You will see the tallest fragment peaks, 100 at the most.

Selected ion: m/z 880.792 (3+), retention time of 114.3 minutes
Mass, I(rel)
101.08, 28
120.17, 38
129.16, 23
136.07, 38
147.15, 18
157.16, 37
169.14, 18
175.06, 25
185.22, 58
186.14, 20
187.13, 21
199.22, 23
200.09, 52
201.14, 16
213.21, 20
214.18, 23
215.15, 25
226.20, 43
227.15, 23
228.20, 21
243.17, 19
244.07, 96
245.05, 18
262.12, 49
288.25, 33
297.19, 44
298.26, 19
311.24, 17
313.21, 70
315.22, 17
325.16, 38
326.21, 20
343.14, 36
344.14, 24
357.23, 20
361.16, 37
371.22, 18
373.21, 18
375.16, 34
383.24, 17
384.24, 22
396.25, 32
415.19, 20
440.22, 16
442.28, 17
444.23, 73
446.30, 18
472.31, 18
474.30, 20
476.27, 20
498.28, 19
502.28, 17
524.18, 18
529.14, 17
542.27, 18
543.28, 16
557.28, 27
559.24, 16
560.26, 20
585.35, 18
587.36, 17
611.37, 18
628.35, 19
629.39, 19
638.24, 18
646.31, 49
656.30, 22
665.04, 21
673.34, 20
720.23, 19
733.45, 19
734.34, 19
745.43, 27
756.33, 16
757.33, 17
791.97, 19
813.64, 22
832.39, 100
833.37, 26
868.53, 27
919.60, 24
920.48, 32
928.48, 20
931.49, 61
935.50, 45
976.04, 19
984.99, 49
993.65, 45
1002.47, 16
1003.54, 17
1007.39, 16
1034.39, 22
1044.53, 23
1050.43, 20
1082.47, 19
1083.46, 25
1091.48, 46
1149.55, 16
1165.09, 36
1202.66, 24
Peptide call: ENVAQLFN[+0.9840]VLLGDSHGLNIETLDK, probability 45%; else ENVAQLFNVLLGDSHGLNIETLDK isolated at M+1, probability 20%; else ENVAQLFNVLLGDSHGLN[+0.9840]IETLDK, probability 15%
Neutral mass: 2639.354 Da
Ion assignments under the best match:
- 120.17: immonium F
- 147.15: y1
- 244.07: b2
- 262.12: y2
- 315.22: a3
- 325.16: b3-H2O
- 343.14: b3
- 357.23: y3-H2O
- 375.16: y3
- 476.27: y4
- 524.18: b5-H2O
- 542.27: b5
- 756.33: y14(2+)
- 832.39: y7
- 833.37: y7 isotope
- 920.48: y17(2+)
- 928.48: y8-NH3
- 993.65: y18(2+)
- 1002.47: y9
- 1149.55: y21(2+)

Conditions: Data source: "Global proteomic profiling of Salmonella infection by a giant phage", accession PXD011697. Species sampled: Salmonella phage SPN3US. The sample: material: cells; medium: M9CA medium with glucose. The protease used was trypsin. Acquisition instrument: Orbitrap Fusion Lumos. MS2 resolution: low (0.5 m/z tolerance).